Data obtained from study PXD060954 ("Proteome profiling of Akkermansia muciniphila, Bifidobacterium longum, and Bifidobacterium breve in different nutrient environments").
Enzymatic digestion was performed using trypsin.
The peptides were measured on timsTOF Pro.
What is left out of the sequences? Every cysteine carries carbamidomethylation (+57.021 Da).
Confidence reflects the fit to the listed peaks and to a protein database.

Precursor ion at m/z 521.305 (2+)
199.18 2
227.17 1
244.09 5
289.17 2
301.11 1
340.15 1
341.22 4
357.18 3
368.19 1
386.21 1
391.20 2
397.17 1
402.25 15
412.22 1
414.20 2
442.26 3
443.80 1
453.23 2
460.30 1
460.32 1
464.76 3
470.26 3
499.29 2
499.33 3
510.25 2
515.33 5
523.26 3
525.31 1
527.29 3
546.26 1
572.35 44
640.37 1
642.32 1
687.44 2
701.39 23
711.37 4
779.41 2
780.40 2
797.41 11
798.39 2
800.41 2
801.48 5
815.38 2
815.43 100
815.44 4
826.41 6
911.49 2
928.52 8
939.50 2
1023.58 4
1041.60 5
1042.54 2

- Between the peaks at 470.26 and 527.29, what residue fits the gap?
  The residue matching the gap of 57.03 is glycine (G), residue mass 57.02.

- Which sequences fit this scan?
    LINEGILNR	secure, 99%

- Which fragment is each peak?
  a2 (199.18); NE internal (244.09); y2 (289.17); NEG internal (301.11); b3 (341.22); INE internal (357.18); y3 (402.25); INEG internal (414.20); b4-17 (453.23); y8^2+ (464.76); b4 (470.26); a5 (499.29); b5-17 (510.25); y4 (515.33); b5 (527.29); y5 (572.35); b6 (640.37); y6 (701.39); y7-18 (797.41); y7 (815.44); y8-17 (911.49); y8 (928.52); precursor (1041.60)

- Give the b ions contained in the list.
  b3, b4, b5 and b6.